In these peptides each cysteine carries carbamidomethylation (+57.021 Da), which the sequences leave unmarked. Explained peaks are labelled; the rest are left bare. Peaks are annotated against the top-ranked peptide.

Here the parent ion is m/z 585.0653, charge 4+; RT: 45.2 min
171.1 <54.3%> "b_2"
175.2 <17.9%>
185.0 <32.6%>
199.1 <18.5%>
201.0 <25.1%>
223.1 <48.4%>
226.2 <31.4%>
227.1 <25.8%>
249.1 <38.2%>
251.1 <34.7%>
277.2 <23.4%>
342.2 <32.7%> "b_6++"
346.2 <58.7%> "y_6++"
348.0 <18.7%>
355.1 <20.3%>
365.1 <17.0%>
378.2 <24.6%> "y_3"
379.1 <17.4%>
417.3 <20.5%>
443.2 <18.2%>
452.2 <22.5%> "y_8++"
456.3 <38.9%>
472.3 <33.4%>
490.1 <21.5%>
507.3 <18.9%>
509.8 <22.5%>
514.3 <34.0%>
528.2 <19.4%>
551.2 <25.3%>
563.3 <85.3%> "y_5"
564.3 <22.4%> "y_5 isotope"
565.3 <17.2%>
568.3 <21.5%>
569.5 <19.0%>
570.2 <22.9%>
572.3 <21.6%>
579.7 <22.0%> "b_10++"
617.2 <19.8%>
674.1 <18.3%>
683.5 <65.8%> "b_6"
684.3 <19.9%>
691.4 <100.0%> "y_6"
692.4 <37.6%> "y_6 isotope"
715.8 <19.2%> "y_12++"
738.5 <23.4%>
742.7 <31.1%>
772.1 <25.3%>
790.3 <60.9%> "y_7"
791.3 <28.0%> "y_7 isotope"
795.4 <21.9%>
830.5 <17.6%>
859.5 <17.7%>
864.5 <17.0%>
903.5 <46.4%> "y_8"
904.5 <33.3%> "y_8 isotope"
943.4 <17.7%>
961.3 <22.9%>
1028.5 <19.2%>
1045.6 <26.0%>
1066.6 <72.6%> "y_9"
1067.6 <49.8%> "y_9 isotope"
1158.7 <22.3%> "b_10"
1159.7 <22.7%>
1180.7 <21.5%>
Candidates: {"LGLERNPQSYLYLVKGQCAK": "99%"}
Mods: only the fixed ones
Calculated mass: 2336.2311 Da
Explained intensity: 45%
Protein match: Unconventional myosin-Ic (MYO1C, O00159)
Position in protein: 255-274
Organism: Homo sapiens
Observed mass: 2336.232 Da
Order taken from the database: L1-G2, L3-N6, P7-Q8, S9-Y10, G16-Q17, C18-K20

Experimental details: organism=Homo sapiens. Recorded for this sample: strain: U2OS; material: cell lysate immunoprecipitate; treatment: neocarzinostatin; time: 2 h; antibody: S2P-RNAPII; extract: immunoprecipitation, on-bead digestion. Protein digestion was performed with trypsin. Acquisition details: instrument Orbitrap Fusion Lumos, fragmentation HCD. Fragment tolerance: 0.5 m/z.